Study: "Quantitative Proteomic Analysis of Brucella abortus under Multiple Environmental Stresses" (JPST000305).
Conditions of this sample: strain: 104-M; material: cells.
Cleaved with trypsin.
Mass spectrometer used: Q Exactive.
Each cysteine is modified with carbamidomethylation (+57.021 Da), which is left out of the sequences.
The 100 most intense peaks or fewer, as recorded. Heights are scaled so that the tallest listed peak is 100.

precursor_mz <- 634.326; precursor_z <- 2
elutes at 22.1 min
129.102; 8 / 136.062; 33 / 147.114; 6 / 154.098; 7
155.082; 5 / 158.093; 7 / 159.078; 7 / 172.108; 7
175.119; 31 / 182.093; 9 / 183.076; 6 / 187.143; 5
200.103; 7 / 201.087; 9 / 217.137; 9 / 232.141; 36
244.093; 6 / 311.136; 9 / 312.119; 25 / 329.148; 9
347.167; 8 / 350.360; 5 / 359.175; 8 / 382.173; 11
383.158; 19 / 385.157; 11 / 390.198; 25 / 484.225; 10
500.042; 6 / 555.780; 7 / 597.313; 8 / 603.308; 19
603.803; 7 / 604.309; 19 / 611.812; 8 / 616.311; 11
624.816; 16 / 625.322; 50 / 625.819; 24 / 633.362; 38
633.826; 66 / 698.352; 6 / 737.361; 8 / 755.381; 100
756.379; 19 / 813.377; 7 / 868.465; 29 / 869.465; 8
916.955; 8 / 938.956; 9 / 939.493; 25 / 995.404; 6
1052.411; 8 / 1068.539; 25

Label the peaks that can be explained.
175.12 y_1 +R, 232.14 y_2 +G, 347.17 y_3 +D, 484.23 y_4 +H, 597.31 y_5 +L, 698.35 y_6 +T, 755.38 y_7 +G, 868.47 y_8 +I, 939.49 y_9 +A, 1068.54 y_10 +E, 200.10 b_2 +QA, 329.15 b_3 +E, 158.09 y_1-NH3, 737.36 y_7-H2O, 182.09 b_2-H2O, 183.08 b_2-NH3, 311.14 b_3-H2O, 312.12 b_3-NH3, 382.17 b_4-H2O, 383.16 b_4-NH3, 172.11 a_2, 625.32 parent-H2O²⁺, 159.08 GT internal, 201.09 AE internal, 625.82 parent-H2O²⁺ 13C, 756.38 y_7 13C, 869.47 y_8 13C

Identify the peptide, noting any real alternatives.
1. QAEAIGTLHDGR, probability 0.99

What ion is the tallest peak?
Peak at m/z 755.381, assigned y_7: the last 7 residues (GTLHDGR), charge 1+.

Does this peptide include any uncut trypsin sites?
None present.

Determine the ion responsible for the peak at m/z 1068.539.
m/z 1068.539 is identified as y_10, representing the last 10 residues (EAIGTLHDGR), charge 1+.